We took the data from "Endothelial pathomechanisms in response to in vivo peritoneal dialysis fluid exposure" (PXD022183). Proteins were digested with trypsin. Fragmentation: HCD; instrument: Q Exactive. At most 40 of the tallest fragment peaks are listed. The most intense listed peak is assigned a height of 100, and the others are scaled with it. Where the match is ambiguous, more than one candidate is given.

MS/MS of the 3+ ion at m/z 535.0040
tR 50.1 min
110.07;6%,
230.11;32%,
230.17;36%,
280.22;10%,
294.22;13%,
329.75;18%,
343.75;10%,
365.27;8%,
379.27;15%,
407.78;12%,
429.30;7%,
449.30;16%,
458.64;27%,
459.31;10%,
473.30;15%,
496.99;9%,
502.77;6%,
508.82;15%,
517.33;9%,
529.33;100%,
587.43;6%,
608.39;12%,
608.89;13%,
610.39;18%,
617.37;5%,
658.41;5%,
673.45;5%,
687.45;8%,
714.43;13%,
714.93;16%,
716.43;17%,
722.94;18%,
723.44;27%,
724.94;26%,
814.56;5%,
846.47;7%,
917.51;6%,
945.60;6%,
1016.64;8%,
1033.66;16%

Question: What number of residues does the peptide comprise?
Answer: Length: 9 residues.

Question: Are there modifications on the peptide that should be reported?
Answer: Yes, this peptide carries a TMT 6/10/11-plex tag on the N-terminus, a TMT 6/10/11-plex tag on K1 and a TMT 6/10/11-plex tag on K7.

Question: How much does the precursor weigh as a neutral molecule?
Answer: Result 1601.990 Da; calc: (m/z − 1.00728) × 3.

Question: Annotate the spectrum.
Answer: {"230.11": "y2", "658.41": "y4", "846.47": "y6", "917.51": "y7", "587.43": "b1", "294.22": "b1++", "343.75": "b2++", "379.27": "b3++", "814.56": "b4", "407.78": "b4++", "945.60": "b5", "473.30": "b5++", "1016.64": "b6", "508.82": "b6++", "687.45": "b7++", "529.33": "p-NH3+++", "429.30": "AK(tmt) internal", "617.37": "GMAK(tmt) internal", "230.17": "intact tag"}

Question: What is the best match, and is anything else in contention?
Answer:
* (tmt)-K(tmt)VAGMAK(tmt)PN | very strong